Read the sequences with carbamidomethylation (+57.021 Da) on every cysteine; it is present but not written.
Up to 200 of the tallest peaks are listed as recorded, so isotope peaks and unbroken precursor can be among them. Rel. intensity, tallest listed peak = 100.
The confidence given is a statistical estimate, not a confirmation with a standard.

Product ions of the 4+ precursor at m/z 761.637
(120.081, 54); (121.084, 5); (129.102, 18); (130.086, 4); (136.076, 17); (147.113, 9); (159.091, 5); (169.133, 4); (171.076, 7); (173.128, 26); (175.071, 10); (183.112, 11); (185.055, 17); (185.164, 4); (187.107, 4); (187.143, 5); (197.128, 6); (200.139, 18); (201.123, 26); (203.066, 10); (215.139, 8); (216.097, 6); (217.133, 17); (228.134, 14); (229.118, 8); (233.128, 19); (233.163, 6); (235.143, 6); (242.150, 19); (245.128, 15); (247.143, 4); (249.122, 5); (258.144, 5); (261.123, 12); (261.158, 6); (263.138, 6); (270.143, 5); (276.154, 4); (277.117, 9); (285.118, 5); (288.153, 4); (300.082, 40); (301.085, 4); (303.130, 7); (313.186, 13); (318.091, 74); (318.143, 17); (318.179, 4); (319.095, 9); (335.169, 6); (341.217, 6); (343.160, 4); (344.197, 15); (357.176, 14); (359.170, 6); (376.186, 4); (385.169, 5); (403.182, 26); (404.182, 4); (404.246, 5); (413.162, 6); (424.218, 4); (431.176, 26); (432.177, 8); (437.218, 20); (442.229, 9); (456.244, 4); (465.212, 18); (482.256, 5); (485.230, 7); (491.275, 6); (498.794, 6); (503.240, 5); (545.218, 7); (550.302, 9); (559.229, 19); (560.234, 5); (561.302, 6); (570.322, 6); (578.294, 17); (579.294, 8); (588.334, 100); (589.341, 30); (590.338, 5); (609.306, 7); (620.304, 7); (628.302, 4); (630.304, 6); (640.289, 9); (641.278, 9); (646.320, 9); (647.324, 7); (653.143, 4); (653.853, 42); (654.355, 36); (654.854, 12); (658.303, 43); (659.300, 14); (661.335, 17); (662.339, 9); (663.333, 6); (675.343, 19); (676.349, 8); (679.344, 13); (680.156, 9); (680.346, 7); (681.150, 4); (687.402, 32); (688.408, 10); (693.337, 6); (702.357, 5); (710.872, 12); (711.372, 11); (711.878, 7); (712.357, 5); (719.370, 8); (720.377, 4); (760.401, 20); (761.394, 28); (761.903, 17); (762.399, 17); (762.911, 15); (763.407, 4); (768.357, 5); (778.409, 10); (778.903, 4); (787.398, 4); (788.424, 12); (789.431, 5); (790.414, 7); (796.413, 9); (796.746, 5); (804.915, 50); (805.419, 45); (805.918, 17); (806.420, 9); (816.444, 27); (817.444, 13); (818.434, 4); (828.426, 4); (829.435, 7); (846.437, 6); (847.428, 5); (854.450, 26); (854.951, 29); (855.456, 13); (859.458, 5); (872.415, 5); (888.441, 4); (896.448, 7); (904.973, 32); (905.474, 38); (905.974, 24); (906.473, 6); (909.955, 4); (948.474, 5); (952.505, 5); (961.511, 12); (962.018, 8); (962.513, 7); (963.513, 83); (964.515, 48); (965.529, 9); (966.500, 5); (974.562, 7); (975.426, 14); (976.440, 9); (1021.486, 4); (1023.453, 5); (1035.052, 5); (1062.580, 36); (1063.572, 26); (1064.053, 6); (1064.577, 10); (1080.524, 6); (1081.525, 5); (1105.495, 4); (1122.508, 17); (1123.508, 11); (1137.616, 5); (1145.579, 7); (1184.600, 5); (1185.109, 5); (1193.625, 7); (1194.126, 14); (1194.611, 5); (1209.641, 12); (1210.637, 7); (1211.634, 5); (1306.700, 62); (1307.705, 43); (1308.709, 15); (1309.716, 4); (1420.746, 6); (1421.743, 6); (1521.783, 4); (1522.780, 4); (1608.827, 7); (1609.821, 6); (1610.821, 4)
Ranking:
#1 DSDIQVPYGFLTVSTNPFVFEVPSKEK	99%
Chemical formula: C141H211N31O44; Intensity explained: 78%; Cleavages seen: 23 of 26; Measured neutral mass: 3042.519 Da
Fragment ions: 147.113 (y1), 276.154 (y2), 404.246 (y3), 491.275 (y4), 588.334 (y5), 687.402 (y6), 816.444 (y7), 963.513 (y8), 482.256 (y8 2+), 1062.580 (y9), 1209.641 (y10), 1306.700 (y11), 653.853 (y11 2+), 1420.746 (y12), 710.872 (y12 2+), 1521.783 (y13), 1608.827 (y14), 804.915 (y14 2+), 854.450 (y15 2+), 904.973 (y16 2+), 961.511 (y17 2+), 1035.052 (y18 2+), 1193.625 (y21 2+), 203.066 (b2), 318.091 (b3), 431.176 (b4), 559.229 (b5), 658.303 (b6), 1122.508 (b10), 129.102 (y1-H2O), 130.086 (y1-NH3), 258.144 (y2-H2O), 570.322 (y5-H2O), 702.357 (y12-NH3 2+), 952.505 (y17-H2O 2+), 1184.600 (y21-H2O 2+), 185.055 (b2-H2O), 300.082 (b3-H2O), 413.162 (b4-H2O), 640.289 (b6-H2O), 641.278 (b6-NH3), 175.071 (a2), 403.182 (a4), 630.304 (a6), 169.133 (internal VP-CO), 173.128 (internal TV-CO), 183.112 (internal TV-H2O), 187.107 (internal VS), 187.143 (internal LT-CO), 197.128 (internal VP), 200.139 (internal QV-CO), 201.123 (internal TV), 215.139 (internal LT), 216.097 (internal TN), 217.133 (internal PF-CO), 228.134 (internal QV), 229.118 (internal DI), 233.128 (internal PY-CO), 233.163 (internal FL-CO), 242.150 (internal IQ), 245.128 (internal PF), 247.143 (internal FV), 249.122 (internal FE-CO), 261.123 (internal PY), 261.158 (internal FL), 270.143 (internal TVS-H2O), 277.117 (internal FE), 285.118 (internal STN-H2O), 288.153 (internal TVS), 303.130 (internal STN), 313.186 (internal PSK), 318.143 (internal PYG), 318.179 (internal GFL), 341.217 (internal IQV), 344.197 (internal PFV), 357.176 (internal DIQ), 359.170 (internal NPF), 376.186 (internal VFE), 442.229 (internal PSKE), 456.244 (internal DIQV), 465.212 (internal PYGF), 578.294 (internal PYGFL), 620.304 (internal PFVFE), 679.344 (internal PYGFLT), 719.370 (internal PFVFEV), 120.081 (imm F), 136.076 (imm Y), 121.084 (imm F 13C), 301.085 (b3-H2O 13C), 319.095 (b3 13C), 404.182 (a4 13C), 432.177 (b4 13C), 560.234 (b5 13C), 579.294 (internal PYGFL 13C), 589.341 (y5 13C), 654.355 (y11 2+ 13C), 654.854 (y11 2+ 13C2), 659.300 (b6 13C), 680.346 (internal PYGFLT 13C), 688.408 (y6 13C), 711.372 (y12 2+ 13C), 711.878 (y12 2+ 13C2), 720.377 (internal PFVFEV 13C), 805.419 (y14 2+ 13C), 805.918 (y14 2+ 13C2), 806.420 (y14 2+ 13C3), 817.444 (y7 13C), 854.951 (y15 2+ 13C), 855.456 (y15 2+ 13C2), 905.474 (y16 2+ 13C), 905.974 (y16 2+ 13C2), 906.473 (y16 2+ 13C3), 962.018 (y17 2+ 13C), 962.513 (y17 2+ 13C2), 964.515 (y8 13C), 1123.508 (b10 13C), 1185.109 (y21-H2O 2+ 13C), 1194.126 (y21 2+ 13C), 1210.637 (y10 13C), 1211.634 (y10 13C2), 1307.705 (y11 13C), 1308.709 (y11 13C2), 1309.716 (y11 13C3), 1421.743 (y12 13C), 1522.780 (y13 13C), 1609.821 (y14 13C), 1610.821 (y14 13C2)

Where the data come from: Sampled organism(s): Homo sapiens. The peptides come from proteins digested with trypsin. Peptides were fragmented with HCD.